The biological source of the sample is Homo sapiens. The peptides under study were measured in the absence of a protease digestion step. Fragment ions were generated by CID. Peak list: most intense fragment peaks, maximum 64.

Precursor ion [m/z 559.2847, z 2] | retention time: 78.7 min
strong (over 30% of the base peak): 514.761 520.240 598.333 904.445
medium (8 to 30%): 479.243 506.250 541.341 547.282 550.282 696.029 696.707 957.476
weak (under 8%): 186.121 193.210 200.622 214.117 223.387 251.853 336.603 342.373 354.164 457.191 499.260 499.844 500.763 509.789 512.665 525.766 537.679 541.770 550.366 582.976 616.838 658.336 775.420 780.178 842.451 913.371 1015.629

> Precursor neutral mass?
1116.555 Da, obtained as 2 × (m/z − 1.00728).

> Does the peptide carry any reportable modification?
None.

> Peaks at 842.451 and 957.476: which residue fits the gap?
The observed gap, 115.025, agrees with the residue mass of aspartate (D), 115.027.

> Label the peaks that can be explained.
a2 186.121; b2 214.117; b8^2 479.243; b4 499.260; b9-NH3^2 506.250; b9^2 514.761; y5 520.240; prec-H2O^2 550.282; b5 598.333; y7 775.420; b7 842.451; y8 904.445; b8 957.476

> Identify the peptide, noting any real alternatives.
NVERVPFDAA (0.99)

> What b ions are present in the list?
b2, b4, b5, b7, b8 and b9.